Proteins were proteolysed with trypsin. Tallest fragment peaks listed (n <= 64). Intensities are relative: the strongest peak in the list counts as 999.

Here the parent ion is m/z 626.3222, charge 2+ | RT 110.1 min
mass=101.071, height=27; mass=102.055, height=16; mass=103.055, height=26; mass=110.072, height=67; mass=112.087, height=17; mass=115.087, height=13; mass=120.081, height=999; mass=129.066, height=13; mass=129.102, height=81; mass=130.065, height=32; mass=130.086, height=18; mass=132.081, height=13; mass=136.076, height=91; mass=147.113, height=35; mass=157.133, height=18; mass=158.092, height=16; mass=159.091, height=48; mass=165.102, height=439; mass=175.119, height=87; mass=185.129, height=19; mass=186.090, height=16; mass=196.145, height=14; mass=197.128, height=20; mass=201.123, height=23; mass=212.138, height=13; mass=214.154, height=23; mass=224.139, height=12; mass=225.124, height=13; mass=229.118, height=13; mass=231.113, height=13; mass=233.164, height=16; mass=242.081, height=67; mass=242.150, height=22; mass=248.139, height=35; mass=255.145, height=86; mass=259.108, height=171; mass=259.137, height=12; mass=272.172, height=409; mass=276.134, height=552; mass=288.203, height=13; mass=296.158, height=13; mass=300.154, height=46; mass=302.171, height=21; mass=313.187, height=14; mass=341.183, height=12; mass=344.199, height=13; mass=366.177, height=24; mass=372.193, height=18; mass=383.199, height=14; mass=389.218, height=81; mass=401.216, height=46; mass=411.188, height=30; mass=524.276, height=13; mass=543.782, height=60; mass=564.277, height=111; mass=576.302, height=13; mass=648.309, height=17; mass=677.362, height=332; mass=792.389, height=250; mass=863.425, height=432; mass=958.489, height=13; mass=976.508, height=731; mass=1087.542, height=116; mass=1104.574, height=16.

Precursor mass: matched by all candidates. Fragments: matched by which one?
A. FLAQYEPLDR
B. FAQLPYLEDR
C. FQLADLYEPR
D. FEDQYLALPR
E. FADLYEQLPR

Candidate C, FQLADLYEPR.

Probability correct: 99%
Peaks accounted for:
120.081  immonium F
976.508  y8+
276.134  b2+
863.425  y7+
272.172  y2+
677.362  y5+
792.389  y6+
259.108  b2-NH3+
1087.542  y9-NH3+
564.277  y4+
136.076  immonium Y
175.119  y1+
255.145  y2-NH3+
389.218  b3+
543.782  y9-H2O++
401.216  y3+
300.154  internal LAD
248.139  a2+
101.071  immonium Q
201.123  internal DL-CO
214.154  internal QL-CO
242.150  internal QL
185.129  internal LA
372.193  b3-NH3+
157.133  internal LA-CO
112.087  immonium R-NH3
158.092  y1-NH3+
102.055  immonium E
1104.574  y9+
383.199  y3-H2O+
313.187  internal QLA
229.118  internal DL